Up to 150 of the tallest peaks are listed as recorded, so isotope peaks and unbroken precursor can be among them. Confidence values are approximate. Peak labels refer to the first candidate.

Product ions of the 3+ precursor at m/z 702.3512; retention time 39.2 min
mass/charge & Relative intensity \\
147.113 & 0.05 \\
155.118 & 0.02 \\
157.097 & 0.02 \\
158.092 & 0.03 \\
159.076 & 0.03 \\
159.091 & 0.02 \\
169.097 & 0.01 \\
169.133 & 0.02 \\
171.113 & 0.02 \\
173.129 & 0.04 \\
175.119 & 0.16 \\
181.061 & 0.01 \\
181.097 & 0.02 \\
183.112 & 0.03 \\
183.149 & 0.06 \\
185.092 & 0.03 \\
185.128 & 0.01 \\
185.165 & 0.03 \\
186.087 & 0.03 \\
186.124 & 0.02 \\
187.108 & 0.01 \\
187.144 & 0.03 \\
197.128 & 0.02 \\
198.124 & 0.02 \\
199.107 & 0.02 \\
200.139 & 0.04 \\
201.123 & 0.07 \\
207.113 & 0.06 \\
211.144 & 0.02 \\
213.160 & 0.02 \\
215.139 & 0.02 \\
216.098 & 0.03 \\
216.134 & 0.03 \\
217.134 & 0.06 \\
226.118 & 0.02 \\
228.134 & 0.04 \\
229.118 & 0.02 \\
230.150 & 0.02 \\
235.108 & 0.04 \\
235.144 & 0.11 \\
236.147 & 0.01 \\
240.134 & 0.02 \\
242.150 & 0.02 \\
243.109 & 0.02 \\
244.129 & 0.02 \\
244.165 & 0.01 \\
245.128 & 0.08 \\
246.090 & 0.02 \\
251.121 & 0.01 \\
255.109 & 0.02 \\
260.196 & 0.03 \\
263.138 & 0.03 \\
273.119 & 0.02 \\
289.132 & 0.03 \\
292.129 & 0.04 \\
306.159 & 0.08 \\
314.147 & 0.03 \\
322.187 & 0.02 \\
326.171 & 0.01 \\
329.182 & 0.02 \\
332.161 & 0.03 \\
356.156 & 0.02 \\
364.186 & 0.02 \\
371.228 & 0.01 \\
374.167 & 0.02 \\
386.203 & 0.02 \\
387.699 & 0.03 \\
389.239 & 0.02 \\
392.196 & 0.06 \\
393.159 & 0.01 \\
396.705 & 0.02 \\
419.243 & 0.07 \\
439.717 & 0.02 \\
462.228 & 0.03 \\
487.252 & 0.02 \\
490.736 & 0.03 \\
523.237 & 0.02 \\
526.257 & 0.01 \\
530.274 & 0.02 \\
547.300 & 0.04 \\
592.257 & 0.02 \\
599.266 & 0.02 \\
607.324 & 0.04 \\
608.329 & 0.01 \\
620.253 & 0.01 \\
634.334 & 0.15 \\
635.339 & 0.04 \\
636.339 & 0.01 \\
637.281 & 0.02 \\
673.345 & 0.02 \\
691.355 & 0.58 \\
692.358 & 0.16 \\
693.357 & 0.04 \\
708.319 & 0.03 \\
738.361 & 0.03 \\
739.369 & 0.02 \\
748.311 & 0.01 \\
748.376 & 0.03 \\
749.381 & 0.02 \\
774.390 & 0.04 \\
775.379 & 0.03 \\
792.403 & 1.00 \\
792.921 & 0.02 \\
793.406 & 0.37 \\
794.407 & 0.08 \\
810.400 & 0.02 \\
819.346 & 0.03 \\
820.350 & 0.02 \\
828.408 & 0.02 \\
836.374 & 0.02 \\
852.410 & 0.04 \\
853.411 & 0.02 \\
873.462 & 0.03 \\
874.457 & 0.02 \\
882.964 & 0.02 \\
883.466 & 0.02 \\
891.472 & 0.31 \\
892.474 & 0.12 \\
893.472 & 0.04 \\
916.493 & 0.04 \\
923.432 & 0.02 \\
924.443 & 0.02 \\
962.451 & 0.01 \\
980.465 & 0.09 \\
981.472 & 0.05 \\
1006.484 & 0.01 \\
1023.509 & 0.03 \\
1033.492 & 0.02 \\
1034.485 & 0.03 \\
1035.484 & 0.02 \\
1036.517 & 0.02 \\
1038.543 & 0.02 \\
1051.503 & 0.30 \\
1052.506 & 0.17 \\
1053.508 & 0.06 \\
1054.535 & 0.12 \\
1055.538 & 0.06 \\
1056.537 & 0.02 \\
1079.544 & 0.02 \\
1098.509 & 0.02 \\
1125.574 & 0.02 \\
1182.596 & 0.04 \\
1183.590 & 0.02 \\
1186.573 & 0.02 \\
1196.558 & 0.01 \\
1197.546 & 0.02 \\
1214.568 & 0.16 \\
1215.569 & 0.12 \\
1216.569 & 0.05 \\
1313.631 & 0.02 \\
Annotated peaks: y_1 +R 175.119, y_2 +M 306.159, y_3 +L 419.243, y_4 +Q 547.300, y_5 +S 634.334, y_6 +G 691.355, y_7 +T 792.403, y_7++ 396.705, y_8 +V 891.472, y_9 +Y 1054.535, y_10 +A 1125.574, y_11 +G 1182.596, b_2 +KS 216.134, b_3++ +P 157.097, b_5 +FF 607.324, b_6 +M 738.361, b_7 +N 852.410, b_8++ +A 462.228, b_9 +G 980.465, b_9++ 490.736, b_10 +A 1051.503, b_10++ 526.257, b_11 +Y 1214.568, b_12 +V 1313.631, y_1-NH3 158.092, y_2-NH3 289.132, y_4-NH3 530.274, y_6-H2O 673.345, y_7-H2O 774.390, y_7-NH3 775.379, y_7-H2O++ 387.699, y_8-H2O 873.462, y_9-H2O 1036.517, b_2-H2O 198.124, b_2-NH3 199.107, b_9-H2O 962.451, b_10-H2O 1033.492, b_10-NH3 1034.485, b_11-H2O 1196.558, b_11-NH3 1197.546, a_10 1023.509, a_11 1186.573, internal TG 159.076, internal VT-CO 173.129, internal VT-H2O 183.112, internal SP 185.092, internal NA 186.087, internal VT 201.123, internal AY-CO 207.113, internal SQ 216.098, internal PF-CO 217.134, internal AY 235.108, internal YV-CO 235.144, internal QL 242.150, internal NAG 243.109, internal PF 245.128, internal MN 246.090, internal GSQ-H2O 255.109, internal YV 263.138, internal GSQ 273.119, internal GAY 292.129, internal NAGA 314.147, internal SQL 329.182, internal SPF 332.161, internal YVT 364.186, internal TGSQ 374.167, internal GSQL 386.203, internal PFF 392.196, internal FMN 393.159, internal PFFM 523.237, internal PFFMN 637.281, internal PFFMNA 708.319, internal YV-CO iso1 236.147, b_5 iso1 608.329, y_5 iso1 635.339, y_5 iso2 636.339, y_6 iso1 692.358, y_6 iso2 693.357, b_6 iso1 739.369, y_7 iso1 793.406, y_7 iso2 794.407, b_7 iso1 853.411, y_8 iso1 892.474, y_8 iso2 893.472, b_9 iso1 981.472, b_10-NH3 iso1 1035.484, b_10 iso1 1052.506, b_10 iso2 1053.508, y_9 iso1 1055.538, y_9 iso2 1056.537, y_11 iso1 1183.590, b_11 iso1 1215.569, b_11 iso2 1216.569
Possible peptides:
* KSPFFMNAGAYVTGSQLMR (confidence 99%)
Elemental formula: C94H145N25O26S2; Calculated monoisotopic mass: 2104.0234 Da; Bonds covered: 16 of 18; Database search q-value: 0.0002; Order not fixed by the main ion series: K1-S2

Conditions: Sample organism: Roseburia intestinalis L1-82. Conditions of this sample: strain: L1-82; genome: PRJNA30005; medium: YCFA with 0.5% acetylated galactoglucomannan; time: mid-exponential phase. Enzymatic digestion was performed using trypsin. Acquisition: HCD on Q Exactive.